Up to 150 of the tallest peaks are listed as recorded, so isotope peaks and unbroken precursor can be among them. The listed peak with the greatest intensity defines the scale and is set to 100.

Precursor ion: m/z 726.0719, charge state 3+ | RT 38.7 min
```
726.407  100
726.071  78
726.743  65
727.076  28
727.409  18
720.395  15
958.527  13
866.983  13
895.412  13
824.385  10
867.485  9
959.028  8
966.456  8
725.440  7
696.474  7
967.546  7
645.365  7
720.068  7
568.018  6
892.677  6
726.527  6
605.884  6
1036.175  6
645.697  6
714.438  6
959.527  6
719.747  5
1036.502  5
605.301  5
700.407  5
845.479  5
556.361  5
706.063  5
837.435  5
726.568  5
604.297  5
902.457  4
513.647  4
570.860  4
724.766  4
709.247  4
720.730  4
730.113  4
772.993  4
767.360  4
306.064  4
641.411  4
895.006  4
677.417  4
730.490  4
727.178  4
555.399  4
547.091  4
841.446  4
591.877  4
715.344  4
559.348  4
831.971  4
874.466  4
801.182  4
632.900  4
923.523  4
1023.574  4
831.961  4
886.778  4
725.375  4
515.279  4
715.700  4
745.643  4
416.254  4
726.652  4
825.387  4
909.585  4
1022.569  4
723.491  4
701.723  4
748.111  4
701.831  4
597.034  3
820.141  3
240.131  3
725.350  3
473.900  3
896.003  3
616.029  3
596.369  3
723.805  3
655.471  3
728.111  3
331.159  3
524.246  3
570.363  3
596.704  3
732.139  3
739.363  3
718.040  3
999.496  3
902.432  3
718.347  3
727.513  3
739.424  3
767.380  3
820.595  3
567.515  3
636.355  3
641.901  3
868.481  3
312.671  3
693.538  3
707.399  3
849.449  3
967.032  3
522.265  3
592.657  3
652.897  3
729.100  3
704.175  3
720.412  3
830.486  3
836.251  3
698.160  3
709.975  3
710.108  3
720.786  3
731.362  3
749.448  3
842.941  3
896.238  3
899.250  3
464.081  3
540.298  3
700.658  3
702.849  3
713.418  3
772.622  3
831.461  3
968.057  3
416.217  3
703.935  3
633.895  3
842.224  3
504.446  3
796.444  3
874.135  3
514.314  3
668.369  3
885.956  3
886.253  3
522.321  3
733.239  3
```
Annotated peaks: 604.297 y5+, 767.360 y6+ +Y, 824.385 y7+ +G, 895.412 y8+ +A, 966.456 y9+ +A, 831.461 y16++, 866.983 y17++ +A, 923.523 y18++ +L, 967.032 y19++ +S, 331.159 b4+, 515.279 b6+ +LA, 570.363 b12++, 605.884 b13++ +A, 641.411 b14++ +A, 958.527 b20++, 1022.569 b21++ +K, 720.068 precursor-H2O+++, 720.395 precursor-NH3+++, 726.071 precursor+++, 570.860 b12++ iso1, 720.730 precursor-NH3+++ iso1, 726.407 precursor+++ iso1, 825.387 y7+ iso1, 831.961 y16++ iso1, 867.485 y17++ iso1, 959.028 b20++ iso1, 959.527 b20++ iso2
Interpretation: SGVSLAALKKALAAAGYDVEKN (very strong)
PTMs: none
Formula: C96H162N26O31
Theoretical neutral mass: 2175.1899 Da
Precursor error: +1.8 ppm
Share of listed intensity explained: 38%
Cleavages seen: 12 of 21
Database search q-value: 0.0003
Observed mass: 2175.194 Da
Order not fixed by the main ion series: S1-V3, A7-L12, D18-E20

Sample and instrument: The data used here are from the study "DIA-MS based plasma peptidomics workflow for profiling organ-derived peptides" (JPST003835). The biological material was derived from Mus musculus. Peptides analyzed as is, no protease digest. Data were collected on timsTOF HT.